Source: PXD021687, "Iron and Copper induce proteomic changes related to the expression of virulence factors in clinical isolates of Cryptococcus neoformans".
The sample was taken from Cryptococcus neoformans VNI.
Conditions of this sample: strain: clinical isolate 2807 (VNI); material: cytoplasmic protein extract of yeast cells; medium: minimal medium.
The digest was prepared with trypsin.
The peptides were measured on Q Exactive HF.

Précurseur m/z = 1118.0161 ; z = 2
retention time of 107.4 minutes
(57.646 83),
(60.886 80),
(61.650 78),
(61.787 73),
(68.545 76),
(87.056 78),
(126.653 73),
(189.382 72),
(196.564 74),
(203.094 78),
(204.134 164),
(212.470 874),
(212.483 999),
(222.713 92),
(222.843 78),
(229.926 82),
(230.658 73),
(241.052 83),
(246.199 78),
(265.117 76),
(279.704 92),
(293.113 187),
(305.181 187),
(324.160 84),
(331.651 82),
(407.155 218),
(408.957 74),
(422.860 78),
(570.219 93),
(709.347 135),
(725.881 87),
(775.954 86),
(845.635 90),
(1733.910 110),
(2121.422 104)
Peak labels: imm. N 87.056 | y(2)+ 204.134 | a(2)+ 265.117 | b(2)+ 293.113 | y(3)+ 305.181 | b(3)+ 407.155 | b(4)+ 570.219 | y(7)+ 709.347
Assignment: YENYGSTIWSPLDSGM[Oxidation]LTGK - 0.90
Modifications: oxidation on M16
Elemental formula: C99H147N23O34S
Calculated mass: 2234.0202 Da
Intensity explained: 22%
Backbone bonds with an ion: 6 of 19
Source protein: Voltage-gated potassium channel protein beta-2 subunit (CNAG_04209, J9VR76)
Protein's organism: Cryptococcus neoformans
Observed mass: 2234.018 Da
Stretches of unproven order: Y1-E2, G5-D13, S14-L17, G19-K20